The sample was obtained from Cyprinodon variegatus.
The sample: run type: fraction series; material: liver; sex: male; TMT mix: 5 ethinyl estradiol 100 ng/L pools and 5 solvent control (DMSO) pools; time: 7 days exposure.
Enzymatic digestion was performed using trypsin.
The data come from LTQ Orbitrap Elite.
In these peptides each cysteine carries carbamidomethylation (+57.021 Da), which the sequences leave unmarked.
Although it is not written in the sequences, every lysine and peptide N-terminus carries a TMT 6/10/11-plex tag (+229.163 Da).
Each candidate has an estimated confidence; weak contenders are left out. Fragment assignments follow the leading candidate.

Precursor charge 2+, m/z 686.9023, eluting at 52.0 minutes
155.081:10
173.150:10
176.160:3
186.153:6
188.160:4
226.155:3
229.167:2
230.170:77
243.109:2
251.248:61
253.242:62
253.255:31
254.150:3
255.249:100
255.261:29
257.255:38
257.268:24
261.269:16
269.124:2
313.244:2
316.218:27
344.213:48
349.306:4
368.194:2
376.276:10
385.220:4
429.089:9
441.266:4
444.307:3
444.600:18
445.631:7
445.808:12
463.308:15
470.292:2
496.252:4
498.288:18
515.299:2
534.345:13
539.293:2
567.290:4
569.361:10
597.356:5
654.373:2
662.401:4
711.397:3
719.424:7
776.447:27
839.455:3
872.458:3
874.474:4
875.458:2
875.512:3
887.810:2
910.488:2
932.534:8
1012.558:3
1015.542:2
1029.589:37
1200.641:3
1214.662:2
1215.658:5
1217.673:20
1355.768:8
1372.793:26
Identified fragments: 230.170: whole tag, 243.109: internal-GGQ, 254.150: internal-PGV, 316.218: a1, 344.213: b1, 368.194: internal-PGVGG, 376.276: y1, 441.266: b2, 463.308: y2, 470.292: a3, 496.252: internal-PGVGGQ, 498.288: b3, 515.299: y9²⁺, 534.345: y3, 569.361: a4, 597.356: b4, 654.373: b5, 662.401: y4, 711.397: b6, 719.424: y5, 776.447: y6, 839.455: b7, 875.512: y7, 910.488: b8, 932.534: y8, 1012.558: y9-NH3, 1029.589: y9, 1372.793: p
Interpretation: NPGVGGQASK - almost certain
Modifications: only the fixed ones; Monoisotopic mass: 1371.7876 Da; Precursor mass error: +1.8 ppm; Backbone bonds with an ion: 9 of 9; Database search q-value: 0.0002; Measured neutral mass: 1371.790 Da